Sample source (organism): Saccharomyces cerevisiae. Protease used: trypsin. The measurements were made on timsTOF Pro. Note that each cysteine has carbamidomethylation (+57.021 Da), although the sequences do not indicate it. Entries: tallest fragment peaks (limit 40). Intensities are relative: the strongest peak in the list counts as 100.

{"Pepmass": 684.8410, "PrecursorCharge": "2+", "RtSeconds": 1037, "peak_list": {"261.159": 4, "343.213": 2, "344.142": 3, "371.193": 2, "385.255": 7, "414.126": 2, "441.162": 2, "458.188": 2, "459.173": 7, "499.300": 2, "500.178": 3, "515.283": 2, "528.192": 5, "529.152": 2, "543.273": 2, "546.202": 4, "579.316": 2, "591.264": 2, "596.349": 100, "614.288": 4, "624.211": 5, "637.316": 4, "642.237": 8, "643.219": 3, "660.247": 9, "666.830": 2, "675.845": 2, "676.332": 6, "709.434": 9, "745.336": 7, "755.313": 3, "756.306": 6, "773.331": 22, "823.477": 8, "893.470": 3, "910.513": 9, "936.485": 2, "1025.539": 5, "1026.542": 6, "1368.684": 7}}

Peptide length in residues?
Residues: 12.

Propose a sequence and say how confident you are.
DDIDSNIPNPLR
Estimated confidence: 99%

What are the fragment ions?
b3 = 344.142; y3 = 385.255; b4-H2O = 441.162; b4 = 459.173; y4 = 499.300; b5-H2O = 528.192; b5 = 546.202; y5-NH3 = 579.316; y5 = 596.349; b6-H2O = 642.237; b6-NH3 = 643.219; b6 = 660.247; prec-H2O^2+ = 675.845; prec-NH3^2+ = 676.332; y6 = 709.434; a7 = 745.336; b7-H2O = 755.313; b7-NH3 = 756.306; b7 = 773.331; y7 = 823.477; y8-NH3 = 893.470; y8 = 910.513; y9 = 1025.539; y9 isotope = 1026.542

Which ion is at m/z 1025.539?
m/z 1025.539 = y9; the last 9 residues (DSNIPNPLR), charge 1+.

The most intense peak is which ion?
The m/z 596.349 peak is y5, meaning the last 5 residues (PNPLR), charge 1+.